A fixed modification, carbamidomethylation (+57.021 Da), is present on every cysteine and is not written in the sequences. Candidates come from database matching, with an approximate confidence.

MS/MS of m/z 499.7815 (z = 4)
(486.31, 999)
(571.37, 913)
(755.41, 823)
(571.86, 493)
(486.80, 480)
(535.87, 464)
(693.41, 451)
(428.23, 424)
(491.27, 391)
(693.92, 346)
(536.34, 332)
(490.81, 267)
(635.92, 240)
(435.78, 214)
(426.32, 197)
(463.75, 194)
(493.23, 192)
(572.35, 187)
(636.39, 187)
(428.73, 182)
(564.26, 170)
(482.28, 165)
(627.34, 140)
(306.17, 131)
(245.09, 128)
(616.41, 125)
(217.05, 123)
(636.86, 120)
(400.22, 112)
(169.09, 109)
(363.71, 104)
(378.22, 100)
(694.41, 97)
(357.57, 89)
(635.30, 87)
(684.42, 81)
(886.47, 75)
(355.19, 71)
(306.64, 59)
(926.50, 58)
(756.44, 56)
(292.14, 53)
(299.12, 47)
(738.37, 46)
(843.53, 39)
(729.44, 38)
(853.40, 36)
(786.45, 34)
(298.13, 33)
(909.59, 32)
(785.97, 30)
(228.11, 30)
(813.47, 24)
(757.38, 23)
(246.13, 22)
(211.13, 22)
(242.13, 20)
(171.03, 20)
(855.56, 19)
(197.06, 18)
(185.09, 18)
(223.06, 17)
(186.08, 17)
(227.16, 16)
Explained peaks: y(7)^2 at 400.22; y(8)^2 +A at 435.78; y(9)^2 +T at 486.31; y(10)^2 +V at 535.87; y(10)^3 at 357.57; y(11)^2 +A at 571.37; y(12)^2 +E at 635.92; y(13)^2 +D at 693.41; y(15)^2 +GQ at 785.97; b(2) +AR at 228.11; b(4) +VV at 426.32; b(5)^2 +G at 242.13; b(6)^2 +Q at 306.17; b(7)^2 +D at 363.71; b(8)^2 +E at 428.23; b(9) +A at 926.50; b(9)^2 at 463.75; b(11)^2 +VT at 564.26; y(8)-NH3 at 853.40; b(2)-NH3 at 211.13; a(3) at 299.12; b(14)^2 or y(13)-H2O^2 at 684.42
Peptide call: ARVVGQDEAVTAVANAIRR [secure]
Modified residues: none
Elemental formula: C83H146N30O27
Monoisotopic mass: 1995.0974 Da
Error: -0.2 ppm
Share of listed intensity explained: 46%
Backbone bonds with an ion: 10 of 18
Source protein: Chaperone protein ClpB (clpB, A0A1E7YLA4)
Protein positions: 572-590
Measured neutral mass: 1995.097 Da
Order not shown by the fragments: A1-R2, V13-R19

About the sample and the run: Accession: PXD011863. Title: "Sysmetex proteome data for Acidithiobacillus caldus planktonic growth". Biological source: Acidithiobacillus caldus. Sample details: material: planktonic cells. Proteins were subjected to digestion with trypsin. These spectra were measured on LTQ Orbitrap Elite. MS2 resolution: low (0.5 m/z tolerance).